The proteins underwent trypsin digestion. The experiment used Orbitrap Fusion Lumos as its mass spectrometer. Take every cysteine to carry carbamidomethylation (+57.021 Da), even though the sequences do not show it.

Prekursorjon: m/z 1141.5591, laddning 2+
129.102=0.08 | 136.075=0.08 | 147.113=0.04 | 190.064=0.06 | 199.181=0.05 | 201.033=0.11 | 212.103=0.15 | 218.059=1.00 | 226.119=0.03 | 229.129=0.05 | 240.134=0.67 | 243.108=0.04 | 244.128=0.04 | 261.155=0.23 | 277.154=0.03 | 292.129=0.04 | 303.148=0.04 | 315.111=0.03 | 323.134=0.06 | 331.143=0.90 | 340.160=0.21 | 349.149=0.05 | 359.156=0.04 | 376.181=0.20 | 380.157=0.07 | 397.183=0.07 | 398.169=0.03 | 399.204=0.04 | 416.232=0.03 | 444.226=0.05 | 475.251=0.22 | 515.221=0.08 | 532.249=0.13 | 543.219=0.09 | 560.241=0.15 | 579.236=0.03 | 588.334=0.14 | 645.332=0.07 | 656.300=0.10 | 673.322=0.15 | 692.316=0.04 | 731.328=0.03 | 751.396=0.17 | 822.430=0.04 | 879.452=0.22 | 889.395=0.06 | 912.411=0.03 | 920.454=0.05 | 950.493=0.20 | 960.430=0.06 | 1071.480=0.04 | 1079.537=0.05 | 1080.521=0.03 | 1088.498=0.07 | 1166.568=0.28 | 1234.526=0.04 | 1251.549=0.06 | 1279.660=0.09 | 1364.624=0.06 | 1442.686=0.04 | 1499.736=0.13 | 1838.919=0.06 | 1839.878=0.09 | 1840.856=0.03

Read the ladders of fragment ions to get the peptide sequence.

The neutral mass calculated from the precursor m/z 1141.5591 and charge 2+ is 2281.104 Da.

Reading from the C-terminal end, the y series starts at water plus a proton (19.018):
y1 147.113: +128.095 = K
y2 261.155: +114.042 = N
y3 376.181: +115.026 = D
y4 475.251: +99.070 = V
y5 588.334: +113.083 = L/I
y6 751.396: +163.062 = Y
y7 822.430: +71.034 = A
y8 879.452: +57.022 = G
y9 950.493: +71.041 = A
y10 1079.537: +129.044 = E
y11 1166.568: +87.031 = S
y12 1279.660: +113.092 = L/I
y14 1499.736: +220.076 = tentatively G + Y, order unknown
Last y ion to MH+: 782.37 = an unassigned stretch

b-ion series, N-terminus onward, starting at 1.007 (a proton):
b2 218.059: +217.052 = tentatively C(+57.02) + G, order unknown
b3 331.143: +113.084 = L/I
b4 444.226: +113.083 = L/I

The complement of y 1499.736 lies 339.16 from b 444.226: an unassigned stretch

The steps fix {217.052}LL{339.16}{220.076}LSEAGAYLVDNK, where a mass stands for residues that they leave open. Each L may be isoleucine.

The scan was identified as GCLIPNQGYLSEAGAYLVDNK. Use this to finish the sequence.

217.052: GC[Carbamidomethyl], 217.052 by calculation
339.16: PNQ, 339.154 by calculation
220.076: GY, 220.085 by calculation
The whole peptide comes to 2281.105 Da, against 2281.104 measured.

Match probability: 99%
Identified fragments: 147.113 y1+; 261.155 y2+; 376.181 y3+; 475.251 y4+; 588.334 y5+; 751.396 y6+; 822.430 y7+; 879.452 y8+; 950.493 y9+; 1079.537 y10+; 1166.568 y11+; 1279.660 y12+; 1499.736 y14+; 218.059 b2+; 331.143 b3+; 444.226 b4+; 129.102 y1-H2O+; 244.128 y2-NH3+; 359.156 y3-NH3+; 190.064 a2+; 303.148 a3+; 416.232 a4+; 212.103 int PN; 243.108 int NQ; 277.154 int YL; 292.129 int GAY; 340.160 int PNQ; 349.149 int QGY; 397.183 int PNQG; 560.241 int PNQGY; 136.075 Y immonium